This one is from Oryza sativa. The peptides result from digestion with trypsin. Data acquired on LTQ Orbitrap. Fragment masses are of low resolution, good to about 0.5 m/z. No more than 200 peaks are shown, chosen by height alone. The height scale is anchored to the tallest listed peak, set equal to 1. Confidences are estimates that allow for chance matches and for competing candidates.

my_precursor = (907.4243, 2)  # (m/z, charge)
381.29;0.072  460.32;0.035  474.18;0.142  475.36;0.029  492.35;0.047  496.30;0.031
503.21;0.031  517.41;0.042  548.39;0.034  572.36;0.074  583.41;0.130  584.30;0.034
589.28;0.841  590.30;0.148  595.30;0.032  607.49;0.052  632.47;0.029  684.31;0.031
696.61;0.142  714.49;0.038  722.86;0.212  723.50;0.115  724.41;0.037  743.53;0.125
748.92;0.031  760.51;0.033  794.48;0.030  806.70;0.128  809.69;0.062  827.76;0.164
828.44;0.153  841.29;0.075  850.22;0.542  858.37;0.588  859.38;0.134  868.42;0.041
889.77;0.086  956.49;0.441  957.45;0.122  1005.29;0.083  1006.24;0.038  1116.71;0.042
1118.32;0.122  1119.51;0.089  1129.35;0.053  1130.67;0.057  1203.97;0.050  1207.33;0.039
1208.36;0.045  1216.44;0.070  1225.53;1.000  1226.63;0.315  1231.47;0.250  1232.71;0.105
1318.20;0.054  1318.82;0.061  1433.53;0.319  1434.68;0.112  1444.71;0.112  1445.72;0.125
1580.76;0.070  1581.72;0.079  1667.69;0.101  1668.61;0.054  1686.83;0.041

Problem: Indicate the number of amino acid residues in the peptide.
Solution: Length: 16 residues.

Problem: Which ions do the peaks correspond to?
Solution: 381.29 (y3 +FSK) | 496.30 (y4 +D) | 583.41 (y5 +S) | 696.61 (y6 +L) | 956.49 (y8 +FL) | 1225.53 (y11 +PGD) | 748.92 (y13^2 +RD) | 850.22 (y15^2 +AM) | 474.18 (b4) | 589.28 (b5 +D) | 743.53 (b7 +PG) | 858.37 (b8 +D) | 1005.29 (b9 +F) | 1118.32 (b10 +L) | 1231.47 (b11 +L) | 1318.82 (b12 +S) | 1433.53 (b13 +D) | 1580.76 (b14 +F) | 1667.69 (b15 +S) | 572.36 (b5-NH3) | 841.29 (b8-NH3) | 475.36 (b4 isotope) | 584.30 (y5 isotope) | 590.30 (b5 isotope) | 859.38 (b8 isotope) | 957.45 (y8 isotope) | 1006.24 (b9 isotope) | 1119.51 (b10 isotope) | 1226.63 (y11 isotope) | 1434.68 (b13 isotope) | 1581.72 (b14 isotope) | 1668.61 (b15 isotope)

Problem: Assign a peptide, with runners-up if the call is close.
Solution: DAMRDPGDFLLSDFSK
Conf.: 99%